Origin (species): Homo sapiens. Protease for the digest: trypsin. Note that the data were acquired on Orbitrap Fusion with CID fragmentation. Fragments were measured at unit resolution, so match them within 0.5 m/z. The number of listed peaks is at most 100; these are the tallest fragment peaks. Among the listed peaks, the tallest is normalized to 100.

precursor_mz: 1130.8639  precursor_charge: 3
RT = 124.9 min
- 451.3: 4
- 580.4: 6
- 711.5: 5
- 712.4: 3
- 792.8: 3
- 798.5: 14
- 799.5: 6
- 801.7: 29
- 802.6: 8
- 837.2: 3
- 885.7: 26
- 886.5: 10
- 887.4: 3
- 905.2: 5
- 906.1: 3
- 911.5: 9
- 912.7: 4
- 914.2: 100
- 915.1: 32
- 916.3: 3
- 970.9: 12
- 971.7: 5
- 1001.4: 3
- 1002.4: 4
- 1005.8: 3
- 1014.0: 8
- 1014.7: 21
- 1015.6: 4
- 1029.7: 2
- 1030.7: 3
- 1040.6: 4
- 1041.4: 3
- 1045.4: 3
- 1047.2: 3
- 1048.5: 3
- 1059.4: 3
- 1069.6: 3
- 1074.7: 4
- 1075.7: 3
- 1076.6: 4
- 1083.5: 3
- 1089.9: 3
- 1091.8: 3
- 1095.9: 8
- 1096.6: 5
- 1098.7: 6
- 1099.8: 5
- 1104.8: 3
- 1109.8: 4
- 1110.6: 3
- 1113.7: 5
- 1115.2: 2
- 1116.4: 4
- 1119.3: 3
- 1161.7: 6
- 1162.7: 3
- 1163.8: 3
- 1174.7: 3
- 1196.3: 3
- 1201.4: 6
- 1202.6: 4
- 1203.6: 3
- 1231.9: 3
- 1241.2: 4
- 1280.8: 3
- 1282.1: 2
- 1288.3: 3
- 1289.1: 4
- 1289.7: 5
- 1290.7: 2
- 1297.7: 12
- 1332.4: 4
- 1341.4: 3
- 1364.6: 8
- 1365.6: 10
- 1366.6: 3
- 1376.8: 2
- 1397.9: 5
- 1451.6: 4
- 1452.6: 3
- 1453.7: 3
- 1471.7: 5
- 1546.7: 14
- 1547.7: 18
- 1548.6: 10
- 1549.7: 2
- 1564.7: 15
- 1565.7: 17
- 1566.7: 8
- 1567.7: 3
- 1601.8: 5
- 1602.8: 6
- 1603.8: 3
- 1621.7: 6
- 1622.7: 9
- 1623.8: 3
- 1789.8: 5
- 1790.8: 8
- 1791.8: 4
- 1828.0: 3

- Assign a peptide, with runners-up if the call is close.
  1. NSMHVDMADEAYSIGPAPSQQSYLSMEK[+304.2071] (0.99)

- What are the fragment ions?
  451.3 [y1]; 580.4 [y2]; 711.5 [y3]; 798.5 [y4]; 911.5 [y5]; 1074.7 [y6]; 1161.7 [y7]; 1289.7 [y8]; 1601.8 [y11]; 801.7 [y11++]; 885.7 [y13++]; 914.2 [y14++]; 970.9 [y15++]; 1014.0 [y16++]; 1001.4 [b9]; 1201.4 [b11]; 1364.6 [b12]; 1451.6 [b13]; 1564.7 [b14]; 1621.7 [b15]; 1789.8 [b17]; 1546.7 [b14-H2O]; 1547.7 [b14-NH3]; 712.4 [y3 iso1]; 799.5 [y4 iso1]; 912.7 [y5 iso1]; 1075.7 [y6 iso1]; 1162.7 [y7 iso1]; 1202.6 [b11 iso1]; 1290.7 [y8 iso1]; 1452.6 [b13 iso1]; 1548.6 [b14-NH3 iso1]; 1565.7 [b14 iso1]

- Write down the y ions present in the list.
  y1, y2, y3, y4, y5, y6, y7, y8, y11, y13, y14, y15 and y16.

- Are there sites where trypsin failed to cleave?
  No.